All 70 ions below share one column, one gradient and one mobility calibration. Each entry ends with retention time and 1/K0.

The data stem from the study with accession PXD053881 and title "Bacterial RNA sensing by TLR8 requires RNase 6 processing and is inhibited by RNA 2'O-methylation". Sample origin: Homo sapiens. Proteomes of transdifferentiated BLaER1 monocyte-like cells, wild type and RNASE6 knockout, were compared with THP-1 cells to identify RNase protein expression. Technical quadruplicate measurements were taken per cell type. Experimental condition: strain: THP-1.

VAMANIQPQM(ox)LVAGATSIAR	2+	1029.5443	76.9	1.195
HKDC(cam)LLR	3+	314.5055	4.6	0.669
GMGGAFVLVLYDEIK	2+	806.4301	90.2	1.068
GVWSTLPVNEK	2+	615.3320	52.5	0.937
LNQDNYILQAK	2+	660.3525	36.3	0.960
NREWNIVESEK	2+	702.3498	26.9	0.980
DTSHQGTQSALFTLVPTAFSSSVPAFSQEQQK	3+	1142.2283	88.1	1.090
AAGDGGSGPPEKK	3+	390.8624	5.6	0.723
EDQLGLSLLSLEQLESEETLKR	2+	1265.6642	86.4	1.438
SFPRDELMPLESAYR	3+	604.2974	69.6	0.818
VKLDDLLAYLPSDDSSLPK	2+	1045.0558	85.9	1.222
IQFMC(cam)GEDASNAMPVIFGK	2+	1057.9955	83.0	1.212
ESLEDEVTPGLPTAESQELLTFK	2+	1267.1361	84.6	1.333
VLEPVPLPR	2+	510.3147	52.1	0.818
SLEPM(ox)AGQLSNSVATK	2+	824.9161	36.4	1.051
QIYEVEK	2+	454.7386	15.0	0.850
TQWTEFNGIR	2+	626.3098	52.0	0.907
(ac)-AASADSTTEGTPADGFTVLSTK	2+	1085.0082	62.0	1.177
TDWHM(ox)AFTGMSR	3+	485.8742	44.5	0.765
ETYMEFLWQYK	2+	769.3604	84.4	1.018
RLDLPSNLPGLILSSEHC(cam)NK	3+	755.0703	75.1	1.019
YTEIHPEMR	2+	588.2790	16.5	0.913
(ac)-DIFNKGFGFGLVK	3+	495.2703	77.5	0.751
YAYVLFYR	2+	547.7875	65.6	0.865
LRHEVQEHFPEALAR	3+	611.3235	26.7	0.860
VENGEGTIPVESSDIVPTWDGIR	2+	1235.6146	79.1	1.294
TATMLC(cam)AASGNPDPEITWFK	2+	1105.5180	79.3	1.214
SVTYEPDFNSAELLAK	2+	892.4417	70.3	1.085
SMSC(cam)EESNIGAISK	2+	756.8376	29.1	0.980
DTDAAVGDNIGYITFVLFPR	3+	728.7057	94.8	0.972
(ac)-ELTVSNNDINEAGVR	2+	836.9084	53.6	1.025
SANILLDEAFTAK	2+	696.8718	71.1	0.958
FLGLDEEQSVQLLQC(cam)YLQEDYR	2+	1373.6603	91.7	1.359
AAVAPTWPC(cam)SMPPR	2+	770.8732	55.8	1.000
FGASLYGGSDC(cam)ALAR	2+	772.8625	51.3	1.033
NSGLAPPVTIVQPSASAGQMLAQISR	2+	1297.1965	84.7	1.331
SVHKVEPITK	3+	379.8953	5.9	0.725
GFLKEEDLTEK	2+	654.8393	32.1	0.973
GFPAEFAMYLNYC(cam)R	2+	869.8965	84.6	1.065
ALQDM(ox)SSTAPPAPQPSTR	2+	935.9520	23.7	1.124
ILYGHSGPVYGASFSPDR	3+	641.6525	48.1	0.854
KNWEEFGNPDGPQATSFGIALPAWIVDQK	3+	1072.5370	88.3	1.072
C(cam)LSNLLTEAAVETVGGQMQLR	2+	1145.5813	88.3	1.250
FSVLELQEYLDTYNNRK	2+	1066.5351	84.2	1.268
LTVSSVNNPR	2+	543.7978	17.1	0.874
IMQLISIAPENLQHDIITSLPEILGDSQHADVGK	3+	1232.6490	92.6	1.403
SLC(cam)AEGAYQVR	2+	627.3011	26.5	0.928
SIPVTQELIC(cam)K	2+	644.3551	49.8	0.938
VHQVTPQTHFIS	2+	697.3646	25.5	0.969
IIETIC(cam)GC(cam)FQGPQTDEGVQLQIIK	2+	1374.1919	80.4	1.402
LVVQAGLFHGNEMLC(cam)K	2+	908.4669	62.1	1.201
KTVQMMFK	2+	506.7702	20.0	0.854
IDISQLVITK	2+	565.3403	70.8	0.886
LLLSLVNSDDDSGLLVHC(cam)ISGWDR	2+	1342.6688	87.2	1.433
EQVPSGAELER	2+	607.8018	24.2	0.900
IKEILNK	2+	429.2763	9.2	0.758
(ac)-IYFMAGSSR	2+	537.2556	69.5	0.851
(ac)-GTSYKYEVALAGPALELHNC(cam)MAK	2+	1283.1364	88.9	1.314
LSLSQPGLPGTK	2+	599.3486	48.3	0.913
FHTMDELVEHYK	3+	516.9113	43.6	0.821
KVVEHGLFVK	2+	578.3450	13.4	0.884
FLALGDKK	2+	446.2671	18.5	0.798
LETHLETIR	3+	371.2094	23.0	0.744
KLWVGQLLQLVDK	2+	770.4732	85.4	1.065
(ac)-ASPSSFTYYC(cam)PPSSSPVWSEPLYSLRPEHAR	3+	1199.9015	83.9	1.098
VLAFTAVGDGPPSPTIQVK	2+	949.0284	72.2	1.135
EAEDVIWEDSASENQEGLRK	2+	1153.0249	46.9	1.263
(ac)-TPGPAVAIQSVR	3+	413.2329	39.5	0.736
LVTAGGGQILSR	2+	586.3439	33.5	0.899
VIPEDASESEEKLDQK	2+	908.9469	25.7	1.185